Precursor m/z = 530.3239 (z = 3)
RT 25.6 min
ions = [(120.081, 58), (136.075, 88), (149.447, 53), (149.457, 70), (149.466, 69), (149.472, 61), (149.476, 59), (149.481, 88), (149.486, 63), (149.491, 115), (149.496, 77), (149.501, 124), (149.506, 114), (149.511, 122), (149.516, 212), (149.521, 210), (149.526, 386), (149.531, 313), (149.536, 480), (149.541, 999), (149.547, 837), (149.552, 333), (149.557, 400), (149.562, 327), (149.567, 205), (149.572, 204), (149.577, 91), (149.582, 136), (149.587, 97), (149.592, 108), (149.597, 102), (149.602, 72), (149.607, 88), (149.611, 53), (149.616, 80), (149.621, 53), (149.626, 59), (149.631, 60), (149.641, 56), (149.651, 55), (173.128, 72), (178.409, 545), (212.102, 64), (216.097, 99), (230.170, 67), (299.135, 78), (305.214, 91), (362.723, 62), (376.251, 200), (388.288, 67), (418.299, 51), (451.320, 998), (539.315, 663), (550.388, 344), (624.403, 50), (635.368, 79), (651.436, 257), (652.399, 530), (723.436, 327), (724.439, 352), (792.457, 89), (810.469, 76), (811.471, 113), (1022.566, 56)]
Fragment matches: 451.32 y1 | 539.32 b2 | 652.40 b3 | 550.39 y2 | 723.44 b4 | 651.44 y3 | 376.25 b1 | 305.21 tag ion | 792.46 b5-18 | 136.08 imm(Y) | 810.47 b5 | 624.40 a3
Suggested sequence: (+304.21)-AYIASQTVK(+304.21) (very strong)
Formula: C60[13C]14H123N13[15N]4O20; Error: +1.1 ppm; Explained intensity: 30%; Backbone bonds with an ion: 8 of 8; Protein: Proteasome subunit beta type-5 (PSMB5, P28074); Organism: Homo sapiens; Neutral mass: 1587.950 Da; Peptide ends: one end was not made by the enzyme; Residues the ladder does not order: none

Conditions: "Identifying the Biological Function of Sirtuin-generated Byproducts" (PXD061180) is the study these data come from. Material from Homo sapiens was analysed. Sample details: strain: HCT116; material: cell lysate; extract: soluble fraction after 48-58 °C heat gradient; multiplexed treatments: water control, O-acetyl-ADP-ribose, ADP-ribose, nicotinamide, NAD, AMP (1 mM each). Digestion of the proteins employed trypsin. Fragmentation: HCD; instrument: Orbitrap Fusion Lumos.